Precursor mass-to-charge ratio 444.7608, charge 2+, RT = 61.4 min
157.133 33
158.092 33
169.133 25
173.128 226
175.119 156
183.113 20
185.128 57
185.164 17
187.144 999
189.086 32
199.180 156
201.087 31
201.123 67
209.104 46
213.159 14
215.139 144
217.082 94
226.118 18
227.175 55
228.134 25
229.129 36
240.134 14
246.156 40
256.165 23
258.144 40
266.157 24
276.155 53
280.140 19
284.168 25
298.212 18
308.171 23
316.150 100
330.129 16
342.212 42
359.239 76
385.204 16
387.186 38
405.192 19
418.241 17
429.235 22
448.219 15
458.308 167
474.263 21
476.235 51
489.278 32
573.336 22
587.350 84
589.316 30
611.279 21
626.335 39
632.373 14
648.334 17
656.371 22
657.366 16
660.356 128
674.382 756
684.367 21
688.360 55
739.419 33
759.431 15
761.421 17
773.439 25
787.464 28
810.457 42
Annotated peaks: 175.119 -> y1 +R; 246.156 -> y2 +A; 359.239 -> y3 +L; 458.308 -> y4 +V; 587.350 -> y5 +E; 674.382 -> y6 +S; 787.464 -> y7 +L; 215.139 -> b2 +TL; 158.092 -> y1-NH3; 229.129 -> y2-NH3; 342.212 -> y3-NH3; 656.371 -> y6-H2O; 187.144 -> a2; 157.133 -> int LA-CO; 173.128 -> int LS-CO; 183.113 -> int LS-H2O; 185.128 -> int LA; 185.164 -> int VL-CO; 189.086 -> int SE-CO; 201.123 -> int LS; 213.159 -> int VL; 217.082 -> int SE; 316.150 -> int SEV; 429.235 -> int LSEV
Top hit: TLSEVLAR, 99%
PTMs: none
Elemental formula: C38H69N11O13
Calculated monoisotopic mass: 887.5076 Da
Precursor error: -0.7 ppm
Matched intensity: 71%
Bond coverage: 7 of 7
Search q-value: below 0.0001
From protein: Ribosome-binding factor A (rbfA, Q5LLT6)
Order not shown by the fragments: none
Apparently also in the isolation window: TLVAHALHAVGSR (3+), giving 418.241 -> y4; 489.278 -> y5; 626.335 -> y6; 739.419 -> y7; 810.457 -> y8

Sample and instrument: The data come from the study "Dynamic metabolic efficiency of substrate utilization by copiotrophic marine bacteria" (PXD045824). Species in the dataset: Alteromonas macleodii and Ruegeria pomeroyi DSS-3. Recorded for this sample: strain: DSS-3; material: cells; medium: glucose + acetate. Proteolysis: trypsin. The measurements were made on Orbitrap Fusion.